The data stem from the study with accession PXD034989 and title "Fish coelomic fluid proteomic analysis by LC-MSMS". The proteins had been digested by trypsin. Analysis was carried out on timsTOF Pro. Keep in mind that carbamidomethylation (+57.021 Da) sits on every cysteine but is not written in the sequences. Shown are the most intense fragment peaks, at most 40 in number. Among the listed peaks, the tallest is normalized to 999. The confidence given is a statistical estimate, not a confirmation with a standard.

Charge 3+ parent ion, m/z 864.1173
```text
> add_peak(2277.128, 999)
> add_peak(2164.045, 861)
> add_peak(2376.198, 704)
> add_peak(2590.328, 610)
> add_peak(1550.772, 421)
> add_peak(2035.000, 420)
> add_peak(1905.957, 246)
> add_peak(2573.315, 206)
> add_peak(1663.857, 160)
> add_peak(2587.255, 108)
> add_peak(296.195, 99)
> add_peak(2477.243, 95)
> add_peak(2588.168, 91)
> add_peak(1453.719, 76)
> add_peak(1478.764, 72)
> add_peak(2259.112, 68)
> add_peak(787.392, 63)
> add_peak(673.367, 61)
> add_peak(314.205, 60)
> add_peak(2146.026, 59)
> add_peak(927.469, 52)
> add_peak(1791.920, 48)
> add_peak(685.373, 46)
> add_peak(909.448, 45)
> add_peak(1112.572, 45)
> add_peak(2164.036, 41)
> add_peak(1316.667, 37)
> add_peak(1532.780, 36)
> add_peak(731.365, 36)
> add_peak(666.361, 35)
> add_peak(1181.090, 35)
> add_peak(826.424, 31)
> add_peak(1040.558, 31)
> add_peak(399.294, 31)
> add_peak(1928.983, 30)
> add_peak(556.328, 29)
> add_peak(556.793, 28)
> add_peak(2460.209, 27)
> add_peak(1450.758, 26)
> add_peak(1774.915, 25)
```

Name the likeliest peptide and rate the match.
LTVLEENQIPHGFPNIDMGPQLK [0.99]

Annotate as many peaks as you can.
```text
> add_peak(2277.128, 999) [y20]
> add_peak(2164.045, 861) [y19]
> add_peak(2376.198, 704) [y21]
> add_peak(2590.328, 610) [prec]
> add_peak(1550.772, 421) [y14]
> add_peak(2035.000, 420) [y18]
> add_peak(1905.957, 246) [y17]
> add_peak(2573.315, 206) [?]
> add_peak(1663.857, 160) [y15]
> add_peak(2587.255, 108) [?]
> add_peak(296.195, 99) [b3-18]
> add_peak(2477.243, 95) [y22]
> add_peak(2588.168, 91) [?]
> add_peak(1453.719, 76) [y13]
> add_peak(1478.764, 72) [b13]
> add_peak(2259.112, 68) [y20-18]
> add_peak(787.392, 63) [?]
> add_peak(673.367, 61) [y6]
> add_peak(314.205, 60) [b3]
> add_peak(2146.026, 59) [y19-18]
> add_peak(927.469, 52) [b8]
> add_peak(1791.920, 48) [y16]
> add_peak(685.373, 46) [b6]
> add_peak(909.448, 45) [?]
> add_peak(1112.572, 45) [y10]
> add_peak(2164.036, 41) [?]
> add_peak(1316.667, 37) [y12]
> add_peak(1532.780, 36) [?]
> add_peak(731.365, 36) [b13-17(2+)]
> add_peak(666.361, 35) [?]
> add_peak(1181.090, 35) [?]
> add_peak(826.424, 31) [y22(3+)]
> add_peak(1040.558, 31) [b9]
> add_peak(399.294, 31) [?]
> add_peak(1928.983, 30) [?]
> add_peak(556.328, 29) [b5]
> add_peak(556.793, 28) [y10(2+)]
> add_peak(2460.209, 27) [y22-17]
> add_peak(1450.758, 26) [a13]
> add_peak(1774.915, 25) [?]
```